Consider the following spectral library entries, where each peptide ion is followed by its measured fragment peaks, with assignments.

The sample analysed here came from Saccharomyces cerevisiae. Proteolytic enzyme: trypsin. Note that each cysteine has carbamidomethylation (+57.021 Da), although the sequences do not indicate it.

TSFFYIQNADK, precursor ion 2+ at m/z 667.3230
(120.080, 100) [imm F]
(129.102, 26) [y1-H2O]
(130.086, 13) [y1-NH3]
(136.075, 56) [imm Y]
(147.113, 25) [y1]
(153.102, 40)
(161.092, 18) [a2]
(189.087, 14) [b2]
(201.105, 39)
(229.101, 12)
(260.197, 10)
(267.149, 24) [internal FF-CO]
(295.144, 13) [internal FF]
(311.138, 12) [internal FY]
(318.145, 35) [b3-H2O]
(341.145, 19)
(447.219, 24) [y4]
(538.250, 13)
(558.250, 17) [y5-NH3]
(575.279, 24) [y5]
(601.779, 10)
(602.280, 12)
(609.319, 18)
(619.300, 13)
(636.285, 26)
(637.846, 13)
(658.304, 11)
(688.364, 33) [y6]
(735.354, 14)
(746.382, 23)
(845.446, 12)
(847.380, 13)
(851.425, 75) [y7]
(978.410, 12)
(998.493, 51) [y8]
(1074.501, 10)
(1075.478, 20)
(1106.560, 61)
(1145.560, 22) [y9]
(1237.602, 38)
How sure: 99%

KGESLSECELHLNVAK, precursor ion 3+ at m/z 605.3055
(147.112, 28) [y1]
(171.112, 19)
(175.118, 13)
(218.150, 23) [y2]
(240.135, 18)
(249.160, 46)
(258.145, 15) [b5 2+]
(311.172, 24)
(341.207, 17) [y6 2+]
(431.262, 14) [y4]
(544.347, 23) [y5]
(596.815, 14)
(597.330, 10)
(599.637, 13) [prec-NH3 3+]
(635.792, 14) [b11 2+]
(636.291, 17) [b11 2+ iso1]
(649.298, 45)
(681.407, 27) [y6]
(692.328, 11) [b12 2+]
(710.324, 11)
(716.360, 13)
(717.368, 17)
(718.362, 15)
(731.361, 11) [b7]
(749.359, 35) [b13 2+]
(780.362, 13)
(781.365, 28)
(782.363, 53)
(794.490, 14) [y7]
(798.890, 18) [b14 2+]
(878.409, 10)
(881.429, 25)
(924.501, 15)
(935.426, 100)
(983.482, 14)
(1020.437, 22) [b9]
(1039.498, 17)
(1083.549, 13) [y9]
(1133.522, 22) [b10]
(1299.643, 17) [y11]
How sure: 99%

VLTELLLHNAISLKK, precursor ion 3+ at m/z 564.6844
(147.112, 16) [y1]
(159.092, 12)
(185.164, 91) [a2]
(193.097, 51)
(201.124, 12)
(213.159, 18) [b2]
(217.134, 12)
(221.091, 17)
(231.097, 19)
(251.102, 100)
(275.208, 11) [y2]
(279.097, 49)
(310.174, 14)
(344.183, 31) [internal LTE]
(353.182, 38)
(363.186, 14)
(392.182, 18)
(424.256, 26)
(444.147, 12)
(452.253, 14)
(455.779, 11) [y8 2+]
(461.206, 17)
(496.257, 13)
(501.303, 21)
(607.309, 90)
(625.400, 14) [y11 2+]
(676.394, 11)
(696.370, 29)
(738.349, 47)
(740.447, 42) [y13 2+]
(744.465, 18)
(757.398, 21)
(773.498, 13) [y7]
(796.990, 17) [y14 2+]
(797.420, 84)
(851.429, 35)
(910.520, 53)
(911.537, 13)
(1023.637, 20) [y9]
(1136.692, 12)
How sure: 99%